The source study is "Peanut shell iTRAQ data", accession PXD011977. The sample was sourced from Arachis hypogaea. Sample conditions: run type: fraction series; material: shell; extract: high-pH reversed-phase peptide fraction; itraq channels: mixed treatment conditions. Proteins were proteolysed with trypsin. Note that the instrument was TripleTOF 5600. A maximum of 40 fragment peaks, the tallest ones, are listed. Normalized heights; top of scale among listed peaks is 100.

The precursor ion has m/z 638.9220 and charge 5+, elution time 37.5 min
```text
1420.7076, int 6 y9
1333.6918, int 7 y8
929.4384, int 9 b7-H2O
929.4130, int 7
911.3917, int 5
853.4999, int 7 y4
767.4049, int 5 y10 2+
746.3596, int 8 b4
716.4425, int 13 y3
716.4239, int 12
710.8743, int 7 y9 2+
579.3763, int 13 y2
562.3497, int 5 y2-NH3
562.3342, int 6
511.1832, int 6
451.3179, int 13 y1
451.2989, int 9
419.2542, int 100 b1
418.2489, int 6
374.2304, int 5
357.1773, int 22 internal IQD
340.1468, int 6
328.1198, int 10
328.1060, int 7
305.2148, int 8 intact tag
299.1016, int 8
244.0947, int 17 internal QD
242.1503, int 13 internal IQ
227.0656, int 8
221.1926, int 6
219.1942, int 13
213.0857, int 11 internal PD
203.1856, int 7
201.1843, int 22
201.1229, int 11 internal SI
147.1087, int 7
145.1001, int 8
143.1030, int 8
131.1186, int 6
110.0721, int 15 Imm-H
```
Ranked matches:
* (+304.21)-NPDDGGSIIQDLQISTMFTHHQK(+304.21)	high, 90%
Modifications: an iTRAQ 8-plex tag on the N-terminus and an iTRAQ 8-plex tag on K23; Precursor error: -18.8 ppm; Matched intensity: 63%; Bond coverage: 9 of 22; Measured neutral mass: 3189.574 Da; Order taken from the database: P2-D4, G5-Q13, T16-T19